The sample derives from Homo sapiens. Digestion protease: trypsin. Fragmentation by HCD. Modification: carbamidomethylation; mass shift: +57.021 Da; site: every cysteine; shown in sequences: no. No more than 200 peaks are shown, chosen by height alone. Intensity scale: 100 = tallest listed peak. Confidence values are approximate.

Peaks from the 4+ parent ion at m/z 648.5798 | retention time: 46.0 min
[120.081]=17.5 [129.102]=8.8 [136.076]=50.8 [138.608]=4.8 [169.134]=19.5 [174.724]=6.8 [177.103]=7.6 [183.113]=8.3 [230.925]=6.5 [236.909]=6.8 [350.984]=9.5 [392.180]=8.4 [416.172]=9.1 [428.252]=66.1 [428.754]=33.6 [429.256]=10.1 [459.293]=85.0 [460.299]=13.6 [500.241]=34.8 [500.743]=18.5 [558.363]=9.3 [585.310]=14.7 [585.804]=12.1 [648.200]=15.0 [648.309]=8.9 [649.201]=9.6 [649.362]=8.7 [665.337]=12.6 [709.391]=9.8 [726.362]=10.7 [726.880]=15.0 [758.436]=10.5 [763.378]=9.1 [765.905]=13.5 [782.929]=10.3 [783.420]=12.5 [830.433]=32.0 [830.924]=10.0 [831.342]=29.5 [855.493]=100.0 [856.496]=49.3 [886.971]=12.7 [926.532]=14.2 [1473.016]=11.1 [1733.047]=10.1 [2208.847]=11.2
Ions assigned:
m/z 855.493: y8
m/z 459.293: y4
m/z 428.252: y8++
m/z 136.076: Imm-Y
m/z 856.496: y8 iso1
m/z 428.754: y8++ iso1
m/z 831.342: b7
m/z 120.081: Imm-F
m/z 926.532: y9
m/z 460.299: y4 iso1
m/z 758.436: y7
m/z 782.929: y15++
m/z 429.256: y8++ iso2
m/z 558.363: y5
m/z 416.172: b7++
m/z 129.102: y1-H2O
Best hit: LNDGHFM(ox)PVLGFGTYAPAEVPKSK
How sure: very likely
Mods: oxidation on M7
Precursor error: +0.4 ppm
Observed mass: 2590.290 Da
Residues the ladder does not order: L1-M7, P8-V9, L10-Y15, A18-E19, P21-K24